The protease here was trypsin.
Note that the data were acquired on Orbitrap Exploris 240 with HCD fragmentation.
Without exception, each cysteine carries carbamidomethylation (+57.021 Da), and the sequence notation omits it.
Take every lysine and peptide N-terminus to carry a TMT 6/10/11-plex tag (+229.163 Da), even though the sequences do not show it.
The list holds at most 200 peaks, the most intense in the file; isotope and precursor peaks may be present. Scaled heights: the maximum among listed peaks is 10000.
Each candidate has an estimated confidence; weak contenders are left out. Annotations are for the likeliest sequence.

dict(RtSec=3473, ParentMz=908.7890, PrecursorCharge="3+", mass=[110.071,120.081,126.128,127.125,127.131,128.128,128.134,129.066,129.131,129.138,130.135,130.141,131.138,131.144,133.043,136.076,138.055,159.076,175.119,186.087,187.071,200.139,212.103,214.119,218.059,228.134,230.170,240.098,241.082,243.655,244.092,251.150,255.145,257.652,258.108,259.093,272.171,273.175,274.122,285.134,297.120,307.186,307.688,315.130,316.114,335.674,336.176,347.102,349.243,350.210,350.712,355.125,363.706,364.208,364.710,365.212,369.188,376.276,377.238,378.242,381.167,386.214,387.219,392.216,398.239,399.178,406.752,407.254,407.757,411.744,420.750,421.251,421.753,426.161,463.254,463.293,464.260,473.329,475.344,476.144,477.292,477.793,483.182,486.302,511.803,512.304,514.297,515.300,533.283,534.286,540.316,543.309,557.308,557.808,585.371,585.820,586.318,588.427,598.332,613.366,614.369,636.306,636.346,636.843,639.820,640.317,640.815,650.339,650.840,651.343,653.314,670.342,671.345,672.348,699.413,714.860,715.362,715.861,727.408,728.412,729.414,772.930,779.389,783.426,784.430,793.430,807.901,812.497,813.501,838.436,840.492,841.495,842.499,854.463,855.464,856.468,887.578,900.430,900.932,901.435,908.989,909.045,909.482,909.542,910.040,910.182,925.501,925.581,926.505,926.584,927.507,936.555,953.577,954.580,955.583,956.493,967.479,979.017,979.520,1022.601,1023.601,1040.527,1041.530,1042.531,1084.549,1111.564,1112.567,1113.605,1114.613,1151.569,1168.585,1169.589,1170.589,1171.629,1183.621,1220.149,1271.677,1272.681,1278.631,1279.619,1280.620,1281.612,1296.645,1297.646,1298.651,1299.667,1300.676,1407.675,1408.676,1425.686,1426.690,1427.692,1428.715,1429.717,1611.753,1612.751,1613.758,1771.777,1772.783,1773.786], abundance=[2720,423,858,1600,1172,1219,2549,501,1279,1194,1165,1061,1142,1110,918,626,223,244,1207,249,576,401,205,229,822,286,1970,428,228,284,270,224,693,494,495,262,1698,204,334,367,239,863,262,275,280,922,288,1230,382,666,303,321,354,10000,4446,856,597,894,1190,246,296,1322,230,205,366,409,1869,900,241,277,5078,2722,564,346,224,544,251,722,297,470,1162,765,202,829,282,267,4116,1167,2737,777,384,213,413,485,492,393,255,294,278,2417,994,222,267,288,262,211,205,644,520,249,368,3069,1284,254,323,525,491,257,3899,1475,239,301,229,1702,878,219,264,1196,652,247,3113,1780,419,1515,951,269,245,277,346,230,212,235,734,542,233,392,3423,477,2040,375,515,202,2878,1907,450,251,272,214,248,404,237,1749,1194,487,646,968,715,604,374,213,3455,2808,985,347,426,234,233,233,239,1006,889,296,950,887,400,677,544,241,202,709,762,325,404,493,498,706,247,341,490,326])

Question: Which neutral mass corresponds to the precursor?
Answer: M = (m/z − 1.00728) × 3 = 2723.345 Da.

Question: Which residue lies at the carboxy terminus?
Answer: Arginine, symbol R.

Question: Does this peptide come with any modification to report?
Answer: Nope.

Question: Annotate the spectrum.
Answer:
  175.119 y1
  272.171 y2
  386.214 y3
  533.283 y4
  670.342 y5
  335.674 y5²⁺
  783.426 y6
  392.216 y6²⁺
  854.463 y7
  925.501 y8
  463.254 y8²⁺
  1040.527 y9
  1111.564 y10
  1168.585 y11
  1296.645 y12
  1425.686 y13
  1611.753 y15
  1771.777 y16
  377.238 b1
  514.297 b2
  257.652 b2²⁺
  613.366 b3
  307.186 b3²⁺
  727.408 b4
  364.208 b4²⁺
  840.492 b5
  420.750 b5²⁺
  953.577 b6
  477.292 b6²⁺
  1113.605 b7
  557.308 b7²⁺
  585.820 b8²⁺
  1299.667 b9
  650.339 b9²⁺
  1428.715 b10
  714.860 b10²⁺
  900.430 b14²⁺
  255.145 y2-NH3
  369.188 y3-NH3
  653.314 y5-NH3
  1151.569 y11-NH3
  1278.631 y12-H2O
  1279.619 y12-NH3
  639.820 y12-H2O²⁺
  1407.675 y13-H2O
  411.744 b5-H2O²⁺
  936.555 b6-NH3
  349.243 a1
  486.302 a2
  585.371 a3
  699.413 a4
  812.497 a5
  925.581 a6
  1271.677 a9
  129.066 internal-GA
  159.076 internal-GE-CO
  186.087 internal-QG
  187.071 internal-GE
  200.139 internal-NL-CO
  212.103 internal-NP
  214.119 internal-VN
  218.059 internal-CG
  228.134 internal-NL
  240.098 internal-EQ-H2O
  241.082 internal-EE-H2O
  244.092 internal-GAD
  251.150 internal-LH
  258.108 internal-EQ
  259.093 internal-EE
  274.122 internal-LC
  285.134 internal-HF
  297.120 internal-EQG-H2O
  315.130 internal-EQG
  316.114 internal-GEE
  347.102 internal-CGE
  399.178 internal-HFN
  464.260 internal-HVNL
  476.144 internal-CGEE
  110.071 imm H
  120.081 imm F
  133.043 imm C(cam)
  230.170 tag ion
  126.128 reporter
  127.125 reporter
  127.131 reporter
  128.128 reporter
  128.134 reporter
  129.131 reporter
  129.138 reporter
  130.135 reporter
  130.141 reporter
  131.138 reporter
  131.144 reporter
  273.175 y2 M+1
  307.688 b3²⁺ M+1
  336.176 y5²⁺ M+1
  364.710 b4²⁺ M+1
  365.212 b4²⁺ M+2
  378.242 b1 M+1
  387.219 y3 M+1
  421.251 b5²⁺ M+1
  421.753 b5²⁺ M+2
  477.793 b6²⁺ M+1
  515.300 b2 M+1
  534.286 y4 M+1
  557.808 b7²⁺ M+1
  586.318 b8²⁺ M+1
  614.369 b3 M+1
  640.317 y12-H2O²⁺ M+1
  640.815 y12-H2O²⁺ M+2
  650.840 b9²⁺ M+1
  651.343 b9²⁺ M+2
  671.345 y5 M+1
  672.348 y5 M+2
  715.362 b10²⁺ M+1
  715.861 b10²⁺ M+2
  728.412 b4 M+1
  729.414 b4 M+2
  784.430 y6 M+1
  813.501 a5 M+1
  841.495 b5 M+1
  842.499 b5 M+2
  855.464 y7 M+1
  856.468 y7 M+2
  900.932 b14²⁺ M+1
  901.435 b14²⁺ M+2
  926.505 y8 M+1
  926.584 a6 M+1
  927.507 y8 M+2
  954.580 b6 M+1
  955.583 b6 M+2
  1041.530 y9 M+1
  1042.531 y9 M+2
  1112.567 y10 M+1
  1114.613 b7 M+1
  1169.589 y11 M+1
  1170.589 y11 M+2
  1272.681 a9 M+1
  1280.620 y12-NH3 M+1
  1297.646 y12 M+1
  1298.651 y12 M+2
  1300.676 b9 M+1
  1408.676 y13-H2O M+1
  1426.690 y13 M+1
  1427.692 y13 M+2
  1429.717 b10 M+1
  1612.751 y15 M+1
  1613.758 y15 M+2
  1772.783 y16 M+1
  1773.786 y16 M+2

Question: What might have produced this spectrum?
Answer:
#1 FHVNLLCGEEQGADAALHFNPR (0.99)

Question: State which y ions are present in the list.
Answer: y1, y2, y3, y4, y5, y6, y7, y8, y9, y10, y11, y12, y13, y15 and y16.

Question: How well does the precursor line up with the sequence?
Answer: The deviation from the calculated m/z of 908.7886 is +0.4 ppm.

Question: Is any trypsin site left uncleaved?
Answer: No missed sites.

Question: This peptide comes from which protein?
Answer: Galectin-7 (Lgals7, O54974), residues 33 to 54.